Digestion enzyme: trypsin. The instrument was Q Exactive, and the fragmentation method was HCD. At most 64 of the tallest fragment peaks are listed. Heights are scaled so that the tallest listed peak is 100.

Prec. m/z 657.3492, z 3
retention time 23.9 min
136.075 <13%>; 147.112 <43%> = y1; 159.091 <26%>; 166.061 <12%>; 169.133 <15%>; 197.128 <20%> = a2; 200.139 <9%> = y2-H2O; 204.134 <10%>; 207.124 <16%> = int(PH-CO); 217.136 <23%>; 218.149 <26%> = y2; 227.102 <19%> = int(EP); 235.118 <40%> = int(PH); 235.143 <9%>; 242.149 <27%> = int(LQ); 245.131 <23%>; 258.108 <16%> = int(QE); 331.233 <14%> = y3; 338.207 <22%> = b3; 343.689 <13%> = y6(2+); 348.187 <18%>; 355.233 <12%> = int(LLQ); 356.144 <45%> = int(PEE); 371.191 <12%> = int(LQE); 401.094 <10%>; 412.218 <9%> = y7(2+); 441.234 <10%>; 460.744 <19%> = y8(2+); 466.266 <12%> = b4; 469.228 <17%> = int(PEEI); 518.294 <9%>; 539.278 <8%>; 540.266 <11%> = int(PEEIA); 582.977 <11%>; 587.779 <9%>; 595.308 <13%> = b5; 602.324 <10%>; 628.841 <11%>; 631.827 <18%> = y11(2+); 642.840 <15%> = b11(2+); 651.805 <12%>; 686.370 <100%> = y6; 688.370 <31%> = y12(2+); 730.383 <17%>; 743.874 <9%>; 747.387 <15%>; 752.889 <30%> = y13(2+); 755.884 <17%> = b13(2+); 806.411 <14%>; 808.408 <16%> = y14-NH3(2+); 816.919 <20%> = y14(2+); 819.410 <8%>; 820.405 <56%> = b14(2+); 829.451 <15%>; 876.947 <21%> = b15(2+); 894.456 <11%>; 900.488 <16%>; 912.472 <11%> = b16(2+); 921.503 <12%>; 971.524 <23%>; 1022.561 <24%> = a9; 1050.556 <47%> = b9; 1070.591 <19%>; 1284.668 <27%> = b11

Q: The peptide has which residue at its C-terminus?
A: Lysine, K.

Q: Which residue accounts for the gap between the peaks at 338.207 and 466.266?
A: Observed 128.059, residue mass 128.059, matched to glutamine (Q).

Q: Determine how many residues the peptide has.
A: Its length is 17 residues.

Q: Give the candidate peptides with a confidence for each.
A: [Gln->pyro-Glu]-QLLQELGREPHPEEIAK
Estimated probability: 0.99
Competing matches: -

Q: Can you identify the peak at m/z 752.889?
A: The peak at m/z 752.889 comes from y13(2+), that is, the last 13 residues (ELGREPHPEEIAK), charge 2+.

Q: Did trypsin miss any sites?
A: The sequence shows 1: after R8.

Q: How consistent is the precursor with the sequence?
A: By calculation the m/z is 657.3496, which means an error of -0.6 ppm.